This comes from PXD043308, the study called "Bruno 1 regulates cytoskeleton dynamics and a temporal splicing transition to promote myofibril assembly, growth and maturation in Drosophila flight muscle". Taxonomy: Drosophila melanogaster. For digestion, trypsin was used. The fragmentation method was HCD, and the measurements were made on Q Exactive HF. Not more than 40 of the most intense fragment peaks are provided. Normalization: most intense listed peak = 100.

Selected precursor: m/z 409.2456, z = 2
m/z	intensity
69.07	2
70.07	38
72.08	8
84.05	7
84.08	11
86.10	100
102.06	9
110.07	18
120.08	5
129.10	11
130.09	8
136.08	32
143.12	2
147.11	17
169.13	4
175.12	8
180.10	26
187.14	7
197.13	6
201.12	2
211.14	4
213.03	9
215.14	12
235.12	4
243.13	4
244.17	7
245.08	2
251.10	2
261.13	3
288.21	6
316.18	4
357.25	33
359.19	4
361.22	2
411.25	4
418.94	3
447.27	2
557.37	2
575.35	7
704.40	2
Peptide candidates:
1. IM[+15.9949]TVPLK | low
2. PYISLPK | very low
The evidence is split between these peptides.
Annotation, assuming the first: 70.07 (imm P) | 72.08 (imm V) | 84.08 (imm K-NH3) | 86.10 (imm L/I) | 129.10 (y1-H2O+) | 130.09 (y1-NH3+) | 147.11 (y1+) | 197.13 (b2-CH4SO+) | 201.12 (internal-TV) | 211.14 (internal-PL) | 261.13 (b2+) | 357.25 (y3+) | 557.37 (y5+) | 704.40 (y6+)